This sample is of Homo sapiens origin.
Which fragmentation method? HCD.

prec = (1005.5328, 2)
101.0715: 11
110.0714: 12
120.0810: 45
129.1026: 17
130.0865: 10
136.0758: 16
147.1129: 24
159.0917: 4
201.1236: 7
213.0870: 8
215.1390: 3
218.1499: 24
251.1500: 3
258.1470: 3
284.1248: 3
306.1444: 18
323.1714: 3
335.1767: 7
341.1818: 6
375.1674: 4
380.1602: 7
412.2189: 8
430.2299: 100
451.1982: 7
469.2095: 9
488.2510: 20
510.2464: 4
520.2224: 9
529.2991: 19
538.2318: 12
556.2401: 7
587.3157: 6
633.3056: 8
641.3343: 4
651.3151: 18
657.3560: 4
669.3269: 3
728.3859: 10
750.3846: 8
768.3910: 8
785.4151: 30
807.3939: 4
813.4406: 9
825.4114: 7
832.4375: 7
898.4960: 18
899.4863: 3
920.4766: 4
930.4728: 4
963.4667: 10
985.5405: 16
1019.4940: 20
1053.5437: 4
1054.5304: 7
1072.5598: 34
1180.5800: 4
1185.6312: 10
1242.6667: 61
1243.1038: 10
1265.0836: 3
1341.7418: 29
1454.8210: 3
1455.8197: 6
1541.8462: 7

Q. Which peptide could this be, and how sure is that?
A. SAFYSIVGLSSLGAQVPDAK 99%

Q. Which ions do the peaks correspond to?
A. y4+ = 430.2299, y13+ = 1242.6667, immonium F = 120.0810, y11+ = 1072.5598, y8+ = 785.4151, y14+ = 1341.7418, y2+ = 218.1499, y1+ = 147.1129, y5+ = 529.2991, y9+ = 898.4960, b3+ = 306.1444, b6-H2O+ = 651.3151, y1-H2O+ = 129.1026, immonium Y = 136.0758, y10+ = 985.5405, b5-H2O+ = 538.2318, immonium Q = 101.0715, y12+ = 1185.6312, y7+ = 728.3859, y1-NH3+ = 130.0865, b4+ = 469.2095, b7-H2O+ = 750.3846, internal PD = 213.0870, b7+ = 768.3910, y4-H2O+ = 412.2189, y16+ = 1541.8462, b8+ = 825.4114, b5+ = 556.2401, y2-NH3+ = 201.1236, b4-H2O+ = 451.1982, y6+ = 657.3560, b9-H2O+ = 920.4766, b8-H2O+ = 807.3939, internal PDA = 284.1248, b6+ = 669.3269, y15+ = 1454.8210, internal GLS = 258.1470

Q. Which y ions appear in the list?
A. y1, y2, y4, y5, y6, y7, y8, y9, y10, y11, y12, y13, y14, y15 and y16.

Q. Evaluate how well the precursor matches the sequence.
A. We calculate m/z 1005.5308, so the error is +2.0 ppm.

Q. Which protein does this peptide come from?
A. Dolichyl-diphosphooligosaccharide--protein glycosyltransferase subunit 2 (RPN2, P04844), residues 50 to 69.